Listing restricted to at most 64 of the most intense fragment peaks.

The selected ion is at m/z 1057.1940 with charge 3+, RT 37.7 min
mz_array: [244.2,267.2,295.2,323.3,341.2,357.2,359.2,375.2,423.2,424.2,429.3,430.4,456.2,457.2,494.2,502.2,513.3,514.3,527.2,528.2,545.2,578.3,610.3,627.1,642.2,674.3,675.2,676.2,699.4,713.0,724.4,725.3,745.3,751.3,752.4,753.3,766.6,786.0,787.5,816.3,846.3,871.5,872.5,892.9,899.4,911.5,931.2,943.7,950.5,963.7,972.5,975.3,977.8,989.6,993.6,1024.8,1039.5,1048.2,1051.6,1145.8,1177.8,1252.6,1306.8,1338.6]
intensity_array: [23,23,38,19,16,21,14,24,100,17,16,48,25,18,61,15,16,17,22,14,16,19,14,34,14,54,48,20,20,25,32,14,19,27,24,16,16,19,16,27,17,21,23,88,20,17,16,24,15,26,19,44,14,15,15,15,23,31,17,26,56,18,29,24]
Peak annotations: 244.2 (y2) | 545.2 (y5) | 642.2 (y6) | 699.4 (y7) | 899.4 (y9) | 713.0 (y16^2) | 963.7 (y20^2) | 1177.8 (y24^2) | 1338.6 (y28^2) | 892.9 (y28^3) | 295.2 (b2) | 423.2 (b3) | 494.2 (b4) | 745.3 (b7) | 816.3 (b8) | 950.5 (b18^2) | 430.4 (y4-18) | 527.2 (y5-18) | 1252.6 (y14-18) | 267.2 (a2) | 424.2 (b3 M+1)
Hits:
1. M(ox)FQAPPGAPPPHPQLYPGGTGGVLSGPPM(ox)GPK, 0.90
Modifications: oxidation on M1 and oxidation on M29; Molecular formula: C144H217N37O40S2; Matched intensity: 43%; Bonds covered: 13 of 31

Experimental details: Sample details: run type: standard; material: synthetic tryptic peptide pool. The mass spectrometer used was Orbitrap Fusion ETD, with HCD as the fragmentation method. Fragment masses are of low resolution, good to about 0.5 m/z. Material: synthetic peptides.